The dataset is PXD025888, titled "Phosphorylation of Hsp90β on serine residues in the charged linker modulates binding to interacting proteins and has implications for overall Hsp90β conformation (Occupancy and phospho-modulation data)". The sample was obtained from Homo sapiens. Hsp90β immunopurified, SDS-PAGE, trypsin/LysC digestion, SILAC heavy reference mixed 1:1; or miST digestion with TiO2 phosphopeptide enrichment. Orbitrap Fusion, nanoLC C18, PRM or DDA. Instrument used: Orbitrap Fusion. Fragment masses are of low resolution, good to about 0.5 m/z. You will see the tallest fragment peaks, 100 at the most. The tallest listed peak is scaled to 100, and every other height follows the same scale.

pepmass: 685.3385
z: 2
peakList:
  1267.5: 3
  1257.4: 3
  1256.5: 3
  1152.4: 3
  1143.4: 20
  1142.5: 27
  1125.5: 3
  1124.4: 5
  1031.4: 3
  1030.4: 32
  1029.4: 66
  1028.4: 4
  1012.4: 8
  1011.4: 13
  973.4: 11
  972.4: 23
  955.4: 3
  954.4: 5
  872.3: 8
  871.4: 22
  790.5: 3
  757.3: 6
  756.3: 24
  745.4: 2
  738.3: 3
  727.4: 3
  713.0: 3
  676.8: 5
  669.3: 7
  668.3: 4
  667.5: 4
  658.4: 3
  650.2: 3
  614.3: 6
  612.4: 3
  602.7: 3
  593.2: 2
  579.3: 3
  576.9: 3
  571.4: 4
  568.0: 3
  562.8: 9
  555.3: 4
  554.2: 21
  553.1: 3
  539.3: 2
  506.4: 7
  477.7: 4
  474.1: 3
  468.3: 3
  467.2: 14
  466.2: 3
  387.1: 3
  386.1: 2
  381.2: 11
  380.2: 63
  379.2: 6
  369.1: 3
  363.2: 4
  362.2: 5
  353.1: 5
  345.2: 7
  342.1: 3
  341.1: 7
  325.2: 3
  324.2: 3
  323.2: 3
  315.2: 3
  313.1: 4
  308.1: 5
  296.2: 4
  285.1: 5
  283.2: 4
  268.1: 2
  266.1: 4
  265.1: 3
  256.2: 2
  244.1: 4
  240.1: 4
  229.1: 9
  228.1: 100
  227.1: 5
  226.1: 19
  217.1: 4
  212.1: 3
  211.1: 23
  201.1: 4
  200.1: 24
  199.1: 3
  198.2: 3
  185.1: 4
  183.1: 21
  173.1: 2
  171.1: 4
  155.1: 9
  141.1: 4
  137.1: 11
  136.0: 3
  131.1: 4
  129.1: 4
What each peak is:
| m/z | ion |
|---|---|
| 155.1 | y1 |
| 283.2 | y2 |
| 380.2 | y3 |
| 467.2 | y4 |
| 554.2 | y5 |
| 669.3 | y6 |
| 756.3 | y7 |
| 871.4 | y8 |
| 972.4 | y9 |
| 1029.4 | y10 |
| 1142.5 | y11 |
| 1256.5 | y12 |
| 228.1 | b2 |
| 341.1 | b3 |
| 614.3 | b6 |
| 137.1 | y1-H2O |
| 265.1 | y2-H2O |
| 266.1 | y2-NH3 |
| 362.2 | y3-H2O |
| 738.3 | y7-H2O |
| 954.4 | y9-H2O |
| 1011.4 | y10-H2O |
| 1124.4 | y11-H2O |
| 562.8 | y11-H2O++ |
| 211.1 | b2-NH3 |
| 323.2 | b3-H2O |
| 324.2 | b3-NH3 |
| 200.1 | a2 |
| 313.1 | a3 |
| 468.3 | y4 iso1 |
| 555.3 | y5 iso1 |
| 757.3 | y7 iso1 |
| 872.3 | y8 iso1 |
| 1030.4 | y10 iso1 |
| 1143.4 | y11 iso1 |
Suggested sequence: LNLGTDSDSSPQK[Label:13C(6)15N(2)]
Confidence: 99%
Modified residues: a heavy SILAC label on K13; Molecular formula: C49[13C]6H92N14[15N]2O24; Mass error: +0.9 ppm; Explained intensity: 67%; Protein match: Serine/threonine-protein kinase N1 (PKN1, Q16512); Position in protein: 553-565; Species: Homo sapiens